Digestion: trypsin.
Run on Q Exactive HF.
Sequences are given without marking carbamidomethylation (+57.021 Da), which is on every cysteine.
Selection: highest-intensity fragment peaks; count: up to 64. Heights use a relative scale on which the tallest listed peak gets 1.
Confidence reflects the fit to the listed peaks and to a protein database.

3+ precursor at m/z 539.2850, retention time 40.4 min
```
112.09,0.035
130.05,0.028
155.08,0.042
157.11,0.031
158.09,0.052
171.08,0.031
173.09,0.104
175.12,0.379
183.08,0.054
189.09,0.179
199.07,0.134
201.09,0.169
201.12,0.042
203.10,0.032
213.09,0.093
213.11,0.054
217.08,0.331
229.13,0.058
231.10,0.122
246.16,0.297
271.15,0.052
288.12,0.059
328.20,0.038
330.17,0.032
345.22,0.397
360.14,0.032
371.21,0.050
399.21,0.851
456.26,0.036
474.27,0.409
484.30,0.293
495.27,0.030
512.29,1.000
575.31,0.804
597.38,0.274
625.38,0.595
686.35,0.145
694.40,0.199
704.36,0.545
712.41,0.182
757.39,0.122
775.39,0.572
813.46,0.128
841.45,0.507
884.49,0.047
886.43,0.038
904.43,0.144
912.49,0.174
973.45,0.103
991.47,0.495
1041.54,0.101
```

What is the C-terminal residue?
R, that is, arginine.

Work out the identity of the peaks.
immonium R-NH3 (112.09); y1-H2O (157.11); y1-NH3 (158.09); int(EA-CO) (173.09); y1 (175.12); int(EA-H2O) (183.08); int(SE-CO) (189.09); int(SE-H2O) (199.07); int(EA) (201.09); int(IS) (201.12); int(ET-CO) (203.10); int(ET-H2O) (213.09); int(SE) (217.08); y2-NH3 (229.13); int(ET) (231.10); y2 (246.16); b2 (271.15); int(SEA) (288.12); y3-NH3 (328.20); int(ISE) (330.17); y3 (345.22); a3 (371.21); b3 (399.21); y4-H2O (456.26); y4 (474.27); a4 (484.30); b4-NH3 (495.27); b4 (512.29); y5 (575.31); a5 (597.38); b5 (625.38); y6-H2O (686.35); b6-H2O (694.40); y6 (704.36); b6 (712.41); y7-H2O (757.39); y7 (775.39); b7 (841.45); a8 (884.49); y8-H2O (886.43); y8 (904.43); b8 (912.49); y9-H2O (973.45); y9 (991.47); b9 (1041.54)

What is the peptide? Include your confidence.
RNQLISEAETEVAR - 99%